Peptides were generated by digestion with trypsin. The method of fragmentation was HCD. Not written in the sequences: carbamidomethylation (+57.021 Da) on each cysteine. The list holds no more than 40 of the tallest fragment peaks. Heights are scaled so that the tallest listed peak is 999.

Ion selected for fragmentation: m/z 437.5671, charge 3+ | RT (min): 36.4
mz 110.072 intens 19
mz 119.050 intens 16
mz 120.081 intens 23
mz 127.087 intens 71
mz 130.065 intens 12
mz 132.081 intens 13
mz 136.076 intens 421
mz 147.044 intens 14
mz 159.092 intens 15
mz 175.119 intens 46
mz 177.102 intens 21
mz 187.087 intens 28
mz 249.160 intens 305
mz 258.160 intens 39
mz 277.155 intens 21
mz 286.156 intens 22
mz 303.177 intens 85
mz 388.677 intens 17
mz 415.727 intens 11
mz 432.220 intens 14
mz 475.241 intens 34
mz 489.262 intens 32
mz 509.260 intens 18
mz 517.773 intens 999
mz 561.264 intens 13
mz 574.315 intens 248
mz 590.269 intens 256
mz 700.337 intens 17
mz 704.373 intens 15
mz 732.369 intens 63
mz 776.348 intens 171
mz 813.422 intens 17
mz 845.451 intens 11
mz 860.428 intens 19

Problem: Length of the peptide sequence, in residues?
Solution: Residues: 10.

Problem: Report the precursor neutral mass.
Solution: By the relation M = (m/z − 1.00728) × 3, M is 1309.679 Da.

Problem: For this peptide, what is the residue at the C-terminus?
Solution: Arginine [R].

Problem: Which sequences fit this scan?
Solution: YIGFLREEQR [secure]

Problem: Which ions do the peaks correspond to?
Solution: y8^2 (517.773); Y immonium (136.076); a2 (249.160); y9^2 (574.315); y2 (303.177); y1 (175.119); y7^2 (489.262); F immonium (120.081); b2 (277.155); y8-NH3^2 (509.260); y6-NH3 (813.422); y5-NH3 (700.337); y3 (432.220); y4 (561.264); y6^2 (415.727)

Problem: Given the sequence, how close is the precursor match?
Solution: The expected m/z is 437.5666, making the error +1.2 ppm.